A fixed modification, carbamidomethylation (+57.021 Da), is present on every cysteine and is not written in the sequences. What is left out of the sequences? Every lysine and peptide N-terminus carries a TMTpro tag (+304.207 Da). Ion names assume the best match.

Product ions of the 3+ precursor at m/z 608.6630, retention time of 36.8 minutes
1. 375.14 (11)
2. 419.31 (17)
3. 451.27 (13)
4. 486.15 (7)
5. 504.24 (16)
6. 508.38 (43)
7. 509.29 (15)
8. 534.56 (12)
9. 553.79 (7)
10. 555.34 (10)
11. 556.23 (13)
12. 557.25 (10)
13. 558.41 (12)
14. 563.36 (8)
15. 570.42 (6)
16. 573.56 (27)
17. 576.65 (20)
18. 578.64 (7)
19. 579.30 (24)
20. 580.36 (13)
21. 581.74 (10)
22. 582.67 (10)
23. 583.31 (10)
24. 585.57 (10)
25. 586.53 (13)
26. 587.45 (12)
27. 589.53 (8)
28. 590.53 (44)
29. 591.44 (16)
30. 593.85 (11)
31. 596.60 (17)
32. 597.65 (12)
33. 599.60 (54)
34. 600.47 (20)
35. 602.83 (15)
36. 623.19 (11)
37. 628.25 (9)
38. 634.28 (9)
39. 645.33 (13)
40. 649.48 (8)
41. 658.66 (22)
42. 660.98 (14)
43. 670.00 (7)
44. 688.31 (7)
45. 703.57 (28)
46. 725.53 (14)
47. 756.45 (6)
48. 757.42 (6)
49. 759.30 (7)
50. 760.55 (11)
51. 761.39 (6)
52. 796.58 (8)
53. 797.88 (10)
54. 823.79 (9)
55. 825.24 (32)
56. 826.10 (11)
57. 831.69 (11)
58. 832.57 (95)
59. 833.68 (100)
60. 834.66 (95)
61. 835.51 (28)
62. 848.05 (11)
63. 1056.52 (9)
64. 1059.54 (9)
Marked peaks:
375.14 y3 +AER
504.24 y4 +E
590.53 y7++ +NKE
703.57 y9++ +PE
419.31 b1 +N
645.33 b3 +PE
759.30 b4 +N
596.60 b5++ +K
660.98 b6++ +E
725.53 b7++ +E
825.24 b9++ +AE
486.15 y4-H2O
602.83 precursor-H2O+++
Candidate: NPENKEEAER
Chance of being right: 0.99
Modifications: only the fixed ones; Monoisotopic mass: 1822.9670 Da; Backbone bonds with an ion: 7 of 9; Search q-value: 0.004

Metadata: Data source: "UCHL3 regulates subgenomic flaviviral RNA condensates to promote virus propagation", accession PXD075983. Taxon: Homo sapiens. Proteolytic enzyme: trypsin. Setup: Q Exactive HF, CID. Expect fragment mass errors of up to 0.5 m/z.